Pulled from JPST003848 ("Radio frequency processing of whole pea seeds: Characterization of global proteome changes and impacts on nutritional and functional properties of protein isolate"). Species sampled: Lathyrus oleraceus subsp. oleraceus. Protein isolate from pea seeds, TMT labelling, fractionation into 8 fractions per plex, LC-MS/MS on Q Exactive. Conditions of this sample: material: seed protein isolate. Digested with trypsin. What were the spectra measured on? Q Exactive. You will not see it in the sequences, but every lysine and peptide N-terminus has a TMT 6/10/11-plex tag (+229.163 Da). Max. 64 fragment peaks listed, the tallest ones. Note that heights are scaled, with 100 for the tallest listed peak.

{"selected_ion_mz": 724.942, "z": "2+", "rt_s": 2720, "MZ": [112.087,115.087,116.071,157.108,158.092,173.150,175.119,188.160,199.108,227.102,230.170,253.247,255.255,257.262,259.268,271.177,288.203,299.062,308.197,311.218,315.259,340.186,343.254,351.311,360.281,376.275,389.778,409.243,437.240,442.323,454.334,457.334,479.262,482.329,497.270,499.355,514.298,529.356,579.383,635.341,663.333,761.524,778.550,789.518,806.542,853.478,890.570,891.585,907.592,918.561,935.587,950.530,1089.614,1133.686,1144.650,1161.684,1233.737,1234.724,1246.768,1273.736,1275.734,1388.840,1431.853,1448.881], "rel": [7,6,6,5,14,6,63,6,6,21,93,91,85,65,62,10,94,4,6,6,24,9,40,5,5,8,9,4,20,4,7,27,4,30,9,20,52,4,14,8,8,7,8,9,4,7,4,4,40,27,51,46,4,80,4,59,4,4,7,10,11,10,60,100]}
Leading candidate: IRPPLEPEIR - 99%
Mods: only the fixed ones; Molecular formula: C63[13C]4H114N17[15N]O17; Explained intensity: 63%; Bonds covered: 7 of 9; Protein: Cupin type-1 domain-containing protein (KIW84_032049, A0A9D4XTC5); Organism: Pisum sativum; Peptide ends: one end was not made by the enzyme; Order not fixed by the main ion series: P4-L5, P7-E8
Assignments: 175.12 y(1); 288.20 y(2); 514.30 y(4); 853.48 y(7); 950.53 y(8); 343.25 b(1); 499.36 b(2); 806.54 b(5); 935.59 b(6); 1161.68 b(8); 157.11 y(1)-H2O; 158.09 y(1)-NH3; 271.18 y(2)-NH3; 497.27 y(4)-NH3; 1089.61 y(9)-NH3; 482.33 b(2)-NH3; 579.38 b(3)-NH3; 789.52 b(5)-NH3; 918.56 b(6)-NH3; 1144.65 b(8)-NH3; 315.26 a(1); 778.55 a(5); 907.59 a(6); 1133.69 a(8); 1448.88 prec; 308.20 internal PPL; 340.19 internal PLE; 437.24 internal PPLE; 663.33 internal PPLEPE; 112.09 R-NH3 immonium; 230.17 cleaved tag